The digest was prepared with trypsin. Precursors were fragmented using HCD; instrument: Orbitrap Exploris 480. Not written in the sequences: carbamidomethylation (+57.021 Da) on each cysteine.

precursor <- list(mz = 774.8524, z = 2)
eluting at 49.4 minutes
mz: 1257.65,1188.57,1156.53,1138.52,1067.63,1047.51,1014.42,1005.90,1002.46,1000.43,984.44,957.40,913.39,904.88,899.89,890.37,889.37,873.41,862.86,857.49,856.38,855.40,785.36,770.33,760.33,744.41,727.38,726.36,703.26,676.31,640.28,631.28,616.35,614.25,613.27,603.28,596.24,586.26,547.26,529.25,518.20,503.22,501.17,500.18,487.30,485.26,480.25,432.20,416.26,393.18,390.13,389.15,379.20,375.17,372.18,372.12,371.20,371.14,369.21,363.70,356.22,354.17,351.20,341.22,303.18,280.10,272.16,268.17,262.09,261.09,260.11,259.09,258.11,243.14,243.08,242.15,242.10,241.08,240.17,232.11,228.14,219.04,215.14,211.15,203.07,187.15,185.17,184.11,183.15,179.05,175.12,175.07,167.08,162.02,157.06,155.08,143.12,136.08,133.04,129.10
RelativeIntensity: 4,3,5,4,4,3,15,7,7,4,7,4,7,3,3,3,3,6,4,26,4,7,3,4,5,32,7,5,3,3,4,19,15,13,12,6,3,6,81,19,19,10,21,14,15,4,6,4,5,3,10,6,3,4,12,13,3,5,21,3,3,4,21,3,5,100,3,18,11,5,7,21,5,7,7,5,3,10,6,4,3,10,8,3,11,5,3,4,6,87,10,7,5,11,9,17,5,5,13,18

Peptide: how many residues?
A total of 13 residues.

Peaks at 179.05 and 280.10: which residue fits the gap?
The difference is 101.05, which corresponds to threonine (T), residue mass 101.05.

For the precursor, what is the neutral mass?
The value is 1547.690 Da, the product of (m/z − 1.00728) and 2.

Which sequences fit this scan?
QMEELIEEPGLTC - 0.99

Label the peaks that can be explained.
280.10 (y2) | 179.05 (y1) | 547.26 (y5) | 369.21 (internal PGLT) | 259.09 (internal EE) | 501.17 (b4-NH3) | 529.25 (y5-H2O) | 631.28 (b5) | 518.20 (b4) | 268.17 (internal PGL) | 155.08 (internal PG) | 500.18 (b4-H2O) | 614.25 (b5-NH3) | 133.04 (immonium C(cam)) | 372.12 (b3-NH3) | 613.27 (b5-H2O) | 372.18 (internal EEL) | 262.09 (y2-H2O) | 503.22 (internal MEEL) | 390.13 (internal MEE) | 241.08 (internal EE-H2O) | 215.14 (internal LT) | 984.44 (b8-H2O) | 260.11 (b2) | 243.08 (b2-NH3) | 855.40 (b7-H2O) | 243.14 (internal EL) | 1002.46 (b8) | 389.15 (b3) | 873.41 (b7) | 603.28 (a5) | 261.09 (internal ME) | 187.15 (internal LT-CO) | 1156.53 (b10) | 371.14 (b3-H2O) | 726.36 (b6-H2O) | 375.17 (y3-H2O) | 232.11 (a2) | 485.26 (internal EELI) | 432.20 (y4-H2O) | 856.38 (b7-NH3) | 354.17 (internal EEL-H2O) | 1138.52 (b10-H2O) | 272.16 (internal GLT) | 393.18 (y3) | 676.31 (y6) | 356.22 (internal ELI) | 242.10 (b2-H2O)